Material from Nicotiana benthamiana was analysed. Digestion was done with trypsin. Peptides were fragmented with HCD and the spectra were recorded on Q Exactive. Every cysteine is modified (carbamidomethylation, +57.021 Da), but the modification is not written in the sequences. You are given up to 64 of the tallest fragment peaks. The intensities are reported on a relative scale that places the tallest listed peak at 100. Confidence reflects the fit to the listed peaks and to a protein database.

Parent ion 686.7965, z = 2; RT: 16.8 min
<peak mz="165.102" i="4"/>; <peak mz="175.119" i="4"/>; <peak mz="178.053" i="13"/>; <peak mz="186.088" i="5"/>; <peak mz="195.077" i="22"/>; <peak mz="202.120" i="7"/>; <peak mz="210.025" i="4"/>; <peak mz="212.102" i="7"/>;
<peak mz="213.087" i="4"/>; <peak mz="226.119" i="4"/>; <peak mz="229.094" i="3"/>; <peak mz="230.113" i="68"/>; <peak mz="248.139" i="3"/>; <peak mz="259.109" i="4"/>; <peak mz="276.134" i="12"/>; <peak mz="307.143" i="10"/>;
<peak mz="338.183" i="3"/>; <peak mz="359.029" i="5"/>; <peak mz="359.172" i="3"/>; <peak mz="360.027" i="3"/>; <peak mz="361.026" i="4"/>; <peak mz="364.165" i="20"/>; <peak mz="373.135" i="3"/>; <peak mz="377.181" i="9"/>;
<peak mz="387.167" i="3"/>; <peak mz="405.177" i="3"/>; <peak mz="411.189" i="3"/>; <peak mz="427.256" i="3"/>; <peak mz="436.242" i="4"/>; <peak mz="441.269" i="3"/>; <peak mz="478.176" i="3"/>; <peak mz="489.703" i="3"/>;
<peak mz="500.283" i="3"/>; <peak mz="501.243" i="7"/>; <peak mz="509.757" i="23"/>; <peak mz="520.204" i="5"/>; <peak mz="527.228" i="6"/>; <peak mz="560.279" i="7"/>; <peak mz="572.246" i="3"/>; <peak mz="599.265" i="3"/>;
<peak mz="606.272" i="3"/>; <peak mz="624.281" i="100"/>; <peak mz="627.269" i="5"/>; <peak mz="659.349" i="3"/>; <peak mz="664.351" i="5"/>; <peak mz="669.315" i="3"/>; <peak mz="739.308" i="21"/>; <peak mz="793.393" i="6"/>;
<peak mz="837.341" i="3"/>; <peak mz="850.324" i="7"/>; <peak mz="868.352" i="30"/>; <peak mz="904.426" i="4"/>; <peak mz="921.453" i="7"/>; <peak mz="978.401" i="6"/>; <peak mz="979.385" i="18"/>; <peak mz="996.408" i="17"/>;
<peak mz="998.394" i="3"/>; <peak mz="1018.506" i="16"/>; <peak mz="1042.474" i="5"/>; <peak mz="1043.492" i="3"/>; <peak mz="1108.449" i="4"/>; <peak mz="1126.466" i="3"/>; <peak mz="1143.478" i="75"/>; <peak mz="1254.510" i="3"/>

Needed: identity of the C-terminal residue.
Lysine, symbol K.

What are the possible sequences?
TQFQEDPYGCK
Assignment confidence: 0.99

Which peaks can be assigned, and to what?
202.120: a2, 212.102: b2-18, 213.087: b2-17, 230.113: b2, 248.139: int(QF-28), 276.134: int(QF), 307.143: y2, 359.172: b3-18, 364.165: y3, 373.135: int(QED), 377.181: b3, 387.167: int(FQE-18), 405.177: int(FQE), 478.176: int(PYGC), 489.703: y8-18^2+, 520.204: int(FQED), 527.228: y4, 572.246: y9^2+, 624.281: y5, 627.269: y10-18^2+, 739.308: y6, 868.352: y7, 978.401: y8-18, 979.385: y8-17, 996.408: y8, 1143.478: y9, 1254.510: y10-17

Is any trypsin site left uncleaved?
Missed cleavages: none.

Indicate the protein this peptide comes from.
Uncharacterized protein C57A10.07 isoform X1 (LOC104222197, A0A1U7VV22, Nicotiana sylvestris), residues 306 to 316; it is shared, with other genes numbering 2.

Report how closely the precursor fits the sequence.
Error +1.4 ppm vs. calculated m/z 686.7955.

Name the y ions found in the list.
y2, y3, y4, y5, y6, y7, y8 and y9.